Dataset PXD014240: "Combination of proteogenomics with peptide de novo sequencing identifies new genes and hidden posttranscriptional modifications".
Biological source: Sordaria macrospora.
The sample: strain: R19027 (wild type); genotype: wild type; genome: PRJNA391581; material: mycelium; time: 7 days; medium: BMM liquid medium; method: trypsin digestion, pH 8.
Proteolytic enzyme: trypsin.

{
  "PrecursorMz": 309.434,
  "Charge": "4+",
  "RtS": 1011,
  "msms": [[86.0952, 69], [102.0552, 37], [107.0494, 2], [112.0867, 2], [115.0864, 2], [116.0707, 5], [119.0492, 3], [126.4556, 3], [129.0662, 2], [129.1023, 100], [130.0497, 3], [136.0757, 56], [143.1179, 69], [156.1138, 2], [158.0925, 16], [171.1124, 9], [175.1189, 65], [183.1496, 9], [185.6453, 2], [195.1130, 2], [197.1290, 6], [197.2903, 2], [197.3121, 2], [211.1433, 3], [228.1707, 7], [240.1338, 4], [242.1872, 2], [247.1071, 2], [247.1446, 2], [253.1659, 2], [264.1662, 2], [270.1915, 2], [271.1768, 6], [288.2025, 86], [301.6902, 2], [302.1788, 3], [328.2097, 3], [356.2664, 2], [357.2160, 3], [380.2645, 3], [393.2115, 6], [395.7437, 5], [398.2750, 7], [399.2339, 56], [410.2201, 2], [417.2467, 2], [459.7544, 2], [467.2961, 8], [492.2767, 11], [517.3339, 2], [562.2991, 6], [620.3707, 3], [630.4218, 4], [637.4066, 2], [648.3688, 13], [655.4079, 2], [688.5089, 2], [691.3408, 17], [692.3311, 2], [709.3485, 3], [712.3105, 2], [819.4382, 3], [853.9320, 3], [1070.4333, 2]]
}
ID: GLKVKEYELR (99%)
Formula: C56H95N15O16 | Calculated monoisotopic mass: 1233.7081 Da | Explained intensity: 70% | Neutral mass: 1233.707 Da
Peak annotations: 86.0952 [immonium L/I]; 102.0552 [immonium E]; 112.0867 [immonium R-17]; 136.0757 [immonium Y]; 143.1179 [a2]; 158.0925 [y1-17]; 171.1124 [b2]; 175.1189 [y1]; 228.1707 [int(KV)]; 242.1872 [int(LK)]; 270.1915 [y2-18]; 271.1768 [y2-17]; 288.2025 [y2]; 328.2097 [b6^2]; 356.2664 [int(KVK)]; 380.2645 [b4-18]; 398.2750 [b4]; 399.2339 [y3-18]; 410.2201 [y6-18^2]; 417.2467 [y3]; 459.7544 [y7-18^2]; 562.2991 [y4-18]; 637.4066 [b6-18]; 655.4079 [b6]; 691.3408 [y5-18]; 709.3485 [y5]; 819.4382 [y6-18]